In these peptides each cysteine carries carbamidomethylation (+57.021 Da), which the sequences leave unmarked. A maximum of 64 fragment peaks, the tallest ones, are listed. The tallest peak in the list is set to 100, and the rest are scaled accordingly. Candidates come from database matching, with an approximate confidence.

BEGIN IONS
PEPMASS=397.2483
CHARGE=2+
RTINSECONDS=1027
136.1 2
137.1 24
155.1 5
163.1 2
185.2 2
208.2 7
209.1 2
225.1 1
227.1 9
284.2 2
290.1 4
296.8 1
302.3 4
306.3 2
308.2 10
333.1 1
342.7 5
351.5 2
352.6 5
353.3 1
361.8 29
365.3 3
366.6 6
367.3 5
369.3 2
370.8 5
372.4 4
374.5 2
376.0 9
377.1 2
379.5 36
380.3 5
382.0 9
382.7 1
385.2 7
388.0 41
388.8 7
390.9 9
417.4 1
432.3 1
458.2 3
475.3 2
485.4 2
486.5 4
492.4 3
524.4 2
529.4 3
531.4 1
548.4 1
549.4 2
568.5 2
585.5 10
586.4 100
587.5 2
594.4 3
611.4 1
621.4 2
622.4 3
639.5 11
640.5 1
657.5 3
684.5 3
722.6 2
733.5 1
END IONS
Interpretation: AK[Label:13C(6)15N(2)]GNLFK[Label:13C(6)15N(2)]
ID confidence: 99%
PTMs: a heavy SILAC label on K2 and a heavy SILAC label on K7
Elemental formula: C24[13C]12H60N6[15N]4O9
Backbone bonds with an ion: 6 of 6
Protein match: Uncharacterized protein (NWMN_1645, A0A0H3K8U0)
Location: 2-8
Taxon: Staphylococcus aureus
Precursor neutral mass: 792.482 Da
Order not fixed by the main ion series: none
Annotated peaks: y1-18 (137.1), y1 (155.1), b2 (208.2), y2 (302.3), y6^2+ (361.8), b4 (379.5), b4 M+1 (380.3), precursor-18^2+ (388.0), b5 (492.4), y4 (529.4), y5 (586.4), y5 M+1 (587.5), b6-17 (622.4), b6 (639.5), b6 M+1 (640.5)

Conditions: Sample organism: Staphylococcus aureus subsp. aureus str. Newman. Proteins were subjected to digestion with trypsin. The peptide ions were fragmented by CID. MS2 resolution: low (0.5 m/z tolerance).